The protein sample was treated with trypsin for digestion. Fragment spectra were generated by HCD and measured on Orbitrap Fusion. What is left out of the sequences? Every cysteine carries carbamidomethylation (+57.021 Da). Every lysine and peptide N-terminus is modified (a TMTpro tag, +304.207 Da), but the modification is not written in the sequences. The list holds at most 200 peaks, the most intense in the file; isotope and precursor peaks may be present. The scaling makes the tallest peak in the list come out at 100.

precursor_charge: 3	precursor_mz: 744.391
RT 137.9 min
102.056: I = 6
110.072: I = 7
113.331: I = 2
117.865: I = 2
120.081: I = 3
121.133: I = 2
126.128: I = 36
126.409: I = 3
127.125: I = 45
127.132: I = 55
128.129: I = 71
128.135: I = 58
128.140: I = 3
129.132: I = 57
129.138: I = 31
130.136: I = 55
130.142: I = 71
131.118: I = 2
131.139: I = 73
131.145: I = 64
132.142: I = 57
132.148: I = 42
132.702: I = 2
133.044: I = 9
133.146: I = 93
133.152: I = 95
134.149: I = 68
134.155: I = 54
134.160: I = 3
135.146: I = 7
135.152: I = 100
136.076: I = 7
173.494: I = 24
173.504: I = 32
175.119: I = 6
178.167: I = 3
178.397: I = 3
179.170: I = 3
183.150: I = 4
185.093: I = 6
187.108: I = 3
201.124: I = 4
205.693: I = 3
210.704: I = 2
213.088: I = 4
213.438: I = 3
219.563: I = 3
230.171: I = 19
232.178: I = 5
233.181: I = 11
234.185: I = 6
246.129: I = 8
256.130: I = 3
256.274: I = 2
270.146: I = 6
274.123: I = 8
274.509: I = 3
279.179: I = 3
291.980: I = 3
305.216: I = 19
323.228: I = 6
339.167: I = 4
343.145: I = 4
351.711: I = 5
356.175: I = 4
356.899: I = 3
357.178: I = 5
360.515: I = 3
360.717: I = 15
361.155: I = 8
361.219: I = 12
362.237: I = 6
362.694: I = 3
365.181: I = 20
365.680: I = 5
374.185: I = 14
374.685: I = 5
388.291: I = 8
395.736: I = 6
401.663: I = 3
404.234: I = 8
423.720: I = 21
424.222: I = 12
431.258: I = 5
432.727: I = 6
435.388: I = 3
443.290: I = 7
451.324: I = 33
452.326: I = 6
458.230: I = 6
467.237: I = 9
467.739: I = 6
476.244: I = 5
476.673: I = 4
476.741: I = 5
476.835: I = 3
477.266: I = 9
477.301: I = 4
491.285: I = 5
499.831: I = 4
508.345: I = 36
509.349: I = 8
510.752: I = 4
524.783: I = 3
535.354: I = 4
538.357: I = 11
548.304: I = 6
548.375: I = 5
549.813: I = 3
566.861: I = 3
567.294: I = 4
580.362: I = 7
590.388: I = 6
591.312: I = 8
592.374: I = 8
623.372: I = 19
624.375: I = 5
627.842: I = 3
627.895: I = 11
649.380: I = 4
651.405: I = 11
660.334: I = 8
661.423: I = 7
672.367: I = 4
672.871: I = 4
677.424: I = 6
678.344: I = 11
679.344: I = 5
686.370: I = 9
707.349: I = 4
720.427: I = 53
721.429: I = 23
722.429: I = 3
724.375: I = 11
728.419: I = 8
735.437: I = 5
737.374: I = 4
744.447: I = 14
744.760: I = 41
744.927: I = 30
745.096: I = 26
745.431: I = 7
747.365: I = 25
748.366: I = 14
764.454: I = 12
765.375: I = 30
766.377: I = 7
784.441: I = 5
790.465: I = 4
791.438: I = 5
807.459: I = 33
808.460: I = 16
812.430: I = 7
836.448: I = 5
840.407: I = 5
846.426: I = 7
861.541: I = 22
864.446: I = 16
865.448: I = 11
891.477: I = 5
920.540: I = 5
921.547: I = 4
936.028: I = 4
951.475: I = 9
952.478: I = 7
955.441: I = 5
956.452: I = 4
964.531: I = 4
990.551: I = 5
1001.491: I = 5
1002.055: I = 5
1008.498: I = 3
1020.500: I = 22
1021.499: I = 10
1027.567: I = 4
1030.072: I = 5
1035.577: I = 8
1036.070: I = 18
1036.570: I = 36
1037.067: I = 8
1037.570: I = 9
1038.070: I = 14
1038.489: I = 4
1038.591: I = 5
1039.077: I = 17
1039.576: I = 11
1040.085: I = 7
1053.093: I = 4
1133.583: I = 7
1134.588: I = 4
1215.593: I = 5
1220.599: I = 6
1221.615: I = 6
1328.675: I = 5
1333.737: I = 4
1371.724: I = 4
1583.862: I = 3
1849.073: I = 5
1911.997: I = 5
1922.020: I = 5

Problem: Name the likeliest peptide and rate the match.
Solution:
- GDNSSVSSLCISPDGK (prob. 99%)

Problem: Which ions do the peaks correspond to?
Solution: tag reporter (126.128) | tag reporter (127.125) | tag reporter (127.132) | tag reporter (128.129) | tag reporter (128.135) | tag reporter (128.140) | tag reporter (129.132) | tag reporter (129.138) | tag reporter (130.136) | tag reporter (130.142) | tag reporter (131.139) | tag reporter (131.145) | tag reporter (132.142) | tag reporter (132.148) | Imm-C(cam) (133.044) | tag reporter (133.146) | tag reporter (133.152) | tag reporter (134.149) | tag reporter (134.155) | tag reporter (134.160) | tag reporter (135.146) | tag reporter (135.152) | whole tag (305.216) | int SLC-H2O (343.145) | y(4)-H2O^2 (351.711) | y(4)^2 (360.717) | int SLC (361.155) | y(4)^2 13C (361.219) | b(1) (362.237) | y(5)^2 (404.234) | y(1) (451.324) | y(1) 13C (452.326) | b(2) (477.266) | y(2) (508.345) | y(2) 13C (509.349) | b(3) (591.312) | y(3) (623.372) | y(3) 13C (624.375) | b(4)-H2O (660.334) | b(4) (678.344) | b(4) 13C (679.344) | y(4) (720.427) | y(4) 13C (721.429) | y(4) 13C2 (722.429) | b(5)-H2O (747.365) | b(5)-H2O 13C (748.366) | b(5) (765.375) | b(5) 13C (766.377) | y(5) (807.459) | y(5) 13C (808.460) | a(6) (836.448) | b(6)-H2O (846.426) | b(6) (864.446) | b(6) 13C (865.448) | y(6) (920.540) | y(6) 13C (921.547) | b(7) (951.475) | b(7) 13C (952.478) | b(8)-H2O (1020.500) | b(8)-H2O 13C (1021.499) | b(9)-H2O (1133.583) | b(9)-H2O 13C (1134.588)

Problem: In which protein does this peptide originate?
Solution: WD repeat-containing protein 43 (Wdr43, Q6ZQL4), residues 166 to 181.

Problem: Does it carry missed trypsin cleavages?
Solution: The peptide contains none.

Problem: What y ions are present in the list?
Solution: y1, y2, y3, y4, y5 and y6.

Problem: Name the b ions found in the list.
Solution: b1, b2, b3, b4, b5, b6 and b7.